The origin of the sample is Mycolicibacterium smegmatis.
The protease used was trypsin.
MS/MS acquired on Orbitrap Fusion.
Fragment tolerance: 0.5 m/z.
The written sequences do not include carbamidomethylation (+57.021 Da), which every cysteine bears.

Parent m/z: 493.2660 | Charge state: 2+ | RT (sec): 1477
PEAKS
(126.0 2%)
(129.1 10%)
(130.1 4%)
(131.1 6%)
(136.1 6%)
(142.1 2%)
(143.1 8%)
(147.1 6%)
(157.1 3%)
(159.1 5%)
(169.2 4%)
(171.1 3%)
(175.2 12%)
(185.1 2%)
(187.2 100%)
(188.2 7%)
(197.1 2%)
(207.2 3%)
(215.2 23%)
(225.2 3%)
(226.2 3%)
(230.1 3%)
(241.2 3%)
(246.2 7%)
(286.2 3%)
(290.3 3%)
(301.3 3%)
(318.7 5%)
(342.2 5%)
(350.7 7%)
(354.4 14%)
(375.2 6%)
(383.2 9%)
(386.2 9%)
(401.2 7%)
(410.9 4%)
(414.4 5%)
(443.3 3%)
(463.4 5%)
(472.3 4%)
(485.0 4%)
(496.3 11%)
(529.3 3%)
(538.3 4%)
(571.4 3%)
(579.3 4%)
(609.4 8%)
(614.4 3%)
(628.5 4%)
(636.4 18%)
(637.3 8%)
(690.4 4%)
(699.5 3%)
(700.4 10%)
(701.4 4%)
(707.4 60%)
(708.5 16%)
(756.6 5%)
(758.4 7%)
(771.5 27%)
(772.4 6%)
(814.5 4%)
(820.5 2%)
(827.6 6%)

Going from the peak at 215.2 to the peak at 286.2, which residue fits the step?
The step is 71.0; alanine (A) has residue mass 71.0 and matches it.

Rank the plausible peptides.
TLAGM(+15.99)LHAR (confident, 99%)

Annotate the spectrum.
[(157.1, "y1-H2O"), (175.2, "y1"), (187.2, "a2"), (215.2, "b2"), (246.2, "y2"), (286.2, "b3"), (383.2, "y3"), (386.2, "y7++"), (472.3, "b5-H2O"), (496.3, "y4"), (700.4, "y6"), (701.4, "y6 13C"), (771.5, "y7"), (772.4, "y7 13C")]

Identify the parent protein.
Acetyltransferase, GNAT family (MSMEI_2531, I7G8V0), residues 238 to 246 (not unique: other genes encoding it, 1).

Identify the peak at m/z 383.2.
m/z: 383.2 | Ion: y3 | Description: the last 3 residues (HAR), charge 1+